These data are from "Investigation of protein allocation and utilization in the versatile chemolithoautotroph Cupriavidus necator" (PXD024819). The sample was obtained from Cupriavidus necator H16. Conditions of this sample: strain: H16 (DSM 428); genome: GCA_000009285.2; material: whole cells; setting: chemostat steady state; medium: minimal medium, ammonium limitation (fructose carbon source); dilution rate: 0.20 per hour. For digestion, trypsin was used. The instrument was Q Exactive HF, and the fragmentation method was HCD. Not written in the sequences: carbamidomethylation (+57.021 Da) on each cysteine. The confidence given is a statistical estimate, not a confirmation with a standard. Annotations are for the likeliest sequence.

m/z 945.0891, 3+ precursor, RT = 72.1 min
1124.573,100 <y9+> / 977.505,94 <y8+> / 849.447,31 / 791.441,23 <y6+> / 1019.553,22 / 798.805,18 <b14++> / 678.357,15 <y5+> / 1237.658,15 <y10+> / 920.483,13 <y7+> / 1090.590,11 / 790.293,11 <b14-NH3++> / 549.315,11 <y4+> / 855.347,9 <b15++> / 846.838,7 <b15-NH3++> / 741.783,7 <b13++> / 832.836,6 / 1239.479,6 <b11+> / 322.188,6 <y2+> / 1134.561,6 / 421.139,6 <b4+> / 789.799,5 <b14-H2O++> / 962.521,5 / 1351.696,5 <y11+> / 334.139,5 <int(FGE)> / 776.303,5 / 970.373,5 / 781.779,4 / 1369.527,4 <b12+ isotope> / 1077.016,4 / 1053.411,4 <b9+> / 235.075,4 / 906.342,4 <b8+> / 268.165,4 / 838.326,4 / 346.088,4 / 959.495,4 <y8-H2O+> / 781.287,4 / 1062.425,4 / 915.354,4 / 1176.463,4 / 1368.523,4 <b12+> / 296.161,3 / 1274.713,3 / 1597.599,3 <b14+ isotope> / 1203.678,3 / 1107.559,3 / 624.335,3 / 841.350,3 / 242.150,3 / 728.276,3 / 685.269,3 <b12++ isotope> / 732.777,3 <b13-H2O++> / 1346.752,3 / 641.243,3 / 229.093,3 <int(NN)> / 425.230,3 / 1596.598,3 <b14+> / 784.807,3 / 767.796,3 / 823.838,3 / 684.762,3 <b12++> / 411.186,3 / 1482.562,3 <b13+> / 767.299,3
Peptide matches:
1. TGN(+0.98)M(+15.99)NFSHFGEENNLFGELENLFR (very likely, 90%)
2. TGNM(+15.99)N(+0.98)FSHFGEENNLFGELENLFR (long shot, 5%)
These differ only in where the modification sits.
Modifications: deamidation on N3 and oxidation on M4; Elemental formula: C124H177N33O42S; Precursor mass error: +0.2 ppm; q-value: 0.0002; Protein match: Phosphoribulokinase, chromosomal (cfxP, P19923)